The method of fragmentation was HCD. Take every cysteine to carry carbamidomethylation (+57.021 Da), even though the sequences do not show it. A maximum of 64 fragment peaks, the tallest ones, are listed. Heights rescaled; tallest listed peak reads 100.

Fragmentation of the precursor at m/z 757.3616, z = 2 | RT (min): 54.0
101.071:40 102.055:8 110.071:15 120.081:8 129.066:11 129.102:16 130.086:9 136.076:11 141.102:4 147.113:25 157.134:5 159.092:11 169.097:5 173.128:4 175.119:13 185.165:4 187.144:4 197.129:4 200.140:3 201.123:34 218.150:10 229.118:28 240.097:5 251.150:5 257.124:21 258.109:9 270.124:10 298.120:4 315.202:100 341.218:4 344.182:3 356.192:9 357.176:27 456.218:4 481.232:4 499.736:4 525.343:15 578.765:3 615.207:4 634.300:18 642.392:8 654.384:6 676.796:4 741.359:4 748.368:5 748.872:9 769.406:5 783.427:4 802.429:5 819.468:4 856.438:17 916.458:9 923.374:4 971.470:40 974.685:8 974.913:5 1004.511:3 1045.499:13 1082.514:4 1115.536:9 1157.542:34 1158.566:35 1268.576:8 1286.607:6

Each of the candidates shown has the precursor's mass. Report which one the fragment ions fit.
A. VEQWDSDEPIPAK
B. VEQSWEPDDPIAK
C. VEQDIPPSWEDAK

Answer: A (VEQWDSDEPIPAK). Matched fragment ions of the b and y series: 11 for A, 5 for B and 5 for C.

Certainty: almost certain, 99%
Fragment annotation:
y3: 315.202
Q immonium: 101.071
y9: 971.470
y10: 1157.542
a2: 201.123
b2: 229.118
b3: 357.176
y1: 147.113
y11-H2O++: 634.300
y8: 856.438
y1-H2O: 129.102
y5: 525.343
W immonium: 159.092
y2: 218.150
y1-NH3: 130.086
internal EQ: 258.109
E immonium: 102.055
y11-NH3: 1268.576
y6: 654.384
y7: 769.406
internal PA: 169.097
prec-H2O++: 748.368
internal EQ-H2O: 240.097
internal PA-CO: 141.102
y2-H2O: 200.140